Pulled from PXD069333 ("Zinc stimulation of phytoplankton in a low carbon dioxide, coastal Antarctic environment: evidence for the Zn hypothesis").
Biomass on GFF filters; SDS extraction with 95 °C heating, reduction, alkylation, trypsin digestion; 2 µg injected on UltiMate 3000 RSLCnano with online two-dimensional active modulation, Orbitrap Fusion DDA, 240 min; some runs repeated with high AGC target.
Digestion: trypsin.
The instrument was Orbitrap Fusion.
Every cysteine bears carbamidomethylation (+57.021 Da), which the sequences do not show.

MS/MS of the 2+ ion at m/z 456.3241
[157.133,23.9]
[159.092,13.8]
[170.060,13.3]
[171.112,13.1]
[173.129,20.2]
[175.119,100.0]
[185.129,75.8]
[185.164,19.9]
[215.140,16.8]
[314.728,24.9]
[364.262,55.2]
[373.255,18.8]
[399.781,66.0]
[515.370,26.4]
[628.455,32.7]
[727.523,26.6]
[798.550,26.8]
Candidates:
* IAVLKIVR - low
* IAVLK(+14.02)VVR - very low
The evidence is split between these peptides.
Annotation for the first candidate: y1 (175.119) | b2 (185.129) | y7 2+ (399.781) | y6 2+ (364.262) | y5 (628.455) | y7 (798.550) | y6 (727.523) | y4 (515.370) | y5 2+ (314.728) | a2 (157.133) | int(AV) (171.112)